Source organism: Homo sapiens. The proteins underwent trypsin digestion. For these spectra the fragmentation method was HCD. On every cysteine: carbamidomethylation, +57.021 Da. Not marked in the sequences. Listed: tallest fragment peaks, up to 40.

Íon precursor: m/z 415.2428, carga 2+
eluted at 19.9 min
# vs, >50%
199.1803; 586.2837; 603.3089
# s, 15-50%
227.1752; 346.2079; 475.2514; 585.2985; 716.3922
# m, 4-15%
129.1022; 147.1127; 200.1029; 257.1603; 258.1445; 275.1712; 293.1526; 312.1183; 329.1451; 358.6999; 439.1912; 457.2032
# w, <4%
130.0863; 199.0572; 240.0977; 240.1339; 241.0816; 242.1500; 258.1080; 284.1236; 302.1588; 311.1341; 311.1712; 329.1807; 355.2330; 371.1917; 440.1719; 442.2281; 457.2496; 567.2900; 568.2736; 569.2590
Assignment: LIQEAQK [medium] / LLQEAQK [very low]
Neutral mass: 828.471 Da
Annotated peaks for the leading candidate: 129.1022 (y1-H2O), 130.0863 (y1-NH3), 147.1127 (y1), 199.1803 (a2), 200.1029 (internal-AQ), 227.1752 (b2), 240.0977 (internal-QE-H2O), 242.1500 (internal-IQ), 257.1603 (y2-H2O), 258.1080 (internal-QE), 258.1445 (y2-NH3), 275.1712 (y2), 293.1526 (y5-H2O^2), 302.1588 (y5^2), 311.1341 (internal-QEA-H2O), 329.1451 (internal-QEA), 329.1807 (y3-NH3), 346.2079 (y3), 355.2330 (b3), 358.6999 (y6^2), 371.1917 (internal-IQE), 442.2281 (internal-IQEA), 457.2032 (internal-QEAQ), 475.2514 (y4), 585.2985 (y5-H2O), 586.2837 (y5-NH3), 603.3089 (y5), 716.3922 (y6)